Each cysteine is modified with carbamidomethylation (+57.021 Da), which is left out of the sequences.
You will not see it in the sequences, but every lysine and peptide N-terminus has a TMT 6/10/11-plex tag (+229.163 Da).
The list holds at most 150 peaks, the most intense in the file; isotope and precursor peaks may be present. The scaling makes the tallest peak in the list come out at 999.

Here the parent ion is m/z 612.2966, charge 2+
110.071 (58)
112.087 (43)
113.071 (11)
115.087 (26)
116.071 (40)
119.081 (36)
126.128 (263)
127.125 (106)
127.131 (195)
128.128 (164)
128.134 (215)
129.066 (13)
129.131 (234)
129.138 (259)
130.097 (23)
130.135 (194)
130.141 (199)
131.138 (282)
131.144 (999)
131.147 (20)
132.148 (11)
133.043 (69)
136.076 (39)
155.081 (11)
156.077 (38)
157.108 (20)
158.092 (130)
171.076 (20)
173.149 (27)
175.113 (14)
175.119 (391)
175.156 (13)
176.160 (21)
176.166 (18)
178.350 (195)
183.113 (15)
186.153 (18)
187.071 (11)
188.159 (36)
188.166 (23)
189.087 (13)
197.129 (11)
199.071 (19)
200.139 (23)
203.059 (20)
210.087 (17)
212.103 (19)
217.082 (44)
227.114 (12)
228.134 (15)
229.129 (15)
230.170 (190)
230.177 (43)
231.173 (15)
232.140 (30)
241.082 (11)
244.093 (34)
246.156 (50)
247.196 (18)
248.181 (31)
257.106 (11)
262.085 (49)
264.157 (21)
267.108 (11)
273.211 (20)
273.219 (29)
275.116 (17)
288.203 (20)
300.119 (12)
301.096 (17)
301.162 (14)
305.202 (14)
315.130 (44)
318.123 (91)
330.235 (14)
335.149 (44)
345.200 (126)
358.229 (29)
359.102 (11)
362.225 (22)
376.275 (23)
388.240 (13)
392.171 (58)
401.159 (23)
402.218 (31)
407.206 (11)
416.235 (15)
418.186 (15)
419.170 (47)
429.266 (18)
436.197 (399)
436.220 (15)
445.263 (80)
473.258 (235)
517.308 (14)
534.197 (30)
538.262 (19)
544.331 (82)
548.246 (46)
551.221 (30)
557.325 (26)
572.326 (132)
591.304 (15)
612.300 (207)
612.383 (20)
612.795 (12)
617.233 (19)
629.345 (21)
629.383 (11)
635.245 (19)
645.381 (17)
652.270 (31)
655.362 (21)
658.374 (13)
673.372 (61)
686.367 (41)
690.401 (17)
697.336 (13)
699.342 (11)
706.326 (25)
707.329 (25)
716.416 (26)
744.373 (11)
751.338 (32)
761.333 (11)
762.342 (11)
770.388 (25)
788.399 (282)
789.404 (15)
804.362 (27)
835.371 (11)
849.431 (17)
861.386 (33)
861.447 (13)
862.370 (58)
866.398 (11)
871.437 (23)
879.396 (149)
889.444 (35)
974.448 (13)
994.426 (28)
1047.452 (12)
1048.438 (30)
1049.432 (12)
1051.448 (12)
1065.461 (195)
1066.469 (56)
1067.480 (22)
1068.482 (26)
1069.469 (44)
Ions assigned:
mz,ion
175.119,y1 +R
335.149,y2 +C
436.197,y3 +T
551.221,y4 +D
652.270,y5 +T
751.338,y6 +V
879.396,y7 +Q
345.200,b1 +D
473.258,b2 +Q
572.326,b3 +V
673.372,b4 +T
788.399,b5 +D
889.444,b6 +T
157.108,y1-H2O
158.092,y1-NH3
318.123,y2-NH3
418.186,y3-H2O
419.170,y3-NH3
534.197,y4-NH3
267.108,y4-H2O^2
635.245,y5-NH3
861.386,y7-H2O
862.370,y7-NH3
655.362,b4-H2O
770.388,b5-H2O
871.437,b6-H2O
445.263,a2
544.331,a3
645.381,a4
861.447,a6
612.300,precursor^2
189.087,internal TD-CO
199.071,internal TD-H2O
200.139,internal QV-CO
217.082,internal TD
228.134,internal QV
262.085,internal TC
112.087,immonium R-NH3
133.043,immonium C(cam)
230.170,whole tag
126.128,reporter
127.125,reporter
127.131,reporter
128.128,reporter
128.134,reporter
129.131,reporter
129.138,reporter
130.135,reporter
130.141,reporter
131.138,reporter
131.144,reporter
131.147,reporter
132.148,reporter isotope
231.173,whole tag isotope
789.404,b5 isotope
Putative peptide: DQVTDTCR
Match confidence: near certain, 99%
Close rivals: nothing close
PTMs: only the fixed ones | Theoretical neutral mass: 1222.5815 Da | Explained intensity: 73% | Bonds covered: 7 of 7 | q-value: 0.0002 | Measured neutral mass: 1222.579 Da

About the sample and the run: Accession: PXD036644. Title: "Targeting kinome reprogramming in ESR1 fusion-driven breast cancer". Organisms in this study: Homo sapiens and Mus musculus. Sample conditions: material: patient-derived xenograft tumor; clinical group: ER-positive breast cancer; fraction: 05. The proteins underwent trypsin digestion. The peptide ions were fragmented by HCD; the mass spectrometer was LTQ Orbitrap.